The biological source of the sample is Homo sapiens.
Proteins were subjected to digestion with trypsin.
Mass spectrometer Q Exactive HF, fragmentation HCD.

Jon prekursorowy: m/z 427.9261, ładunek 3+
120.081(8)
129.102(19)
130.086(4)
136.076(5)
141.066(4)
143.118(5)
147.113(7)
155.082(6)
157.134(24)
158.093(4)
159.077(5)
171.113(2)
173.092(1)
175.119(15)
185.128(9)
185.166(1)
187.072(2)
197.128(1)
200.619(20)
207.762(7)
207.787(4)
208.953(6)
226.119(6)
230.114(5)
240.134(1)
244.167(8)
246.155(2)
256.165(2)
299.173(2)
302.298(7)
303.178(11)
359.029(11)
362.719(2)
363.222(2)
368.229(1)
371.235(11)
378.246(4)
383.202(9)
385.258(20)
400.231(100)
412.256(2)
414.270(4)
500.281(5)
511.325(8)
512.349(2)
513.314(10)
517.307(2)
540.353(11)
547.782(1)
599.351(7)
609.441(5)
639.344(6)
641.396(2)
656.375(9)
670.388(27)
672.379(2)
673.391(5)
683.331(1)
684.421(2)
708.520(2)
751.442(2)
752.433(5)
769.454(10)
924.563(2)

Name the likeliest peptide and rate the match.
1. TQKLQGLIPGAR: high, 99%

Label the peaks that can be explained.
143.118 = internal GL-CO, 155.082 = internal PG, 158.093 = y1-NH3+, 171.113 = internal GL, 175.119 = y1+, 200.619 = y4++, 226.119 = internal PGA, 230.114 = b2+, 246.155 = y2+, 299.173 = internal LQG, 303.178 = y3+, 383.202 = y4-NH3+, 400.231 = y4+, 412.256 = internal LQGL, 513.314 = y5+, 599.351 = b5+, 639.344 = b6-NH3+, 656.375 = b6+, 751.442 = b7-H2O+, 752.433 = b7-NH3+, 769.454 = b7+, 924.563 = y9+
Further peaks fit a co-eluting peptide: AIAVDPLR/2 at m/z 427.76, with 185.128 = b2+, 256.165 = b3+, 385.258 = y3+, 500.281 = y4+, 670.388 = y6+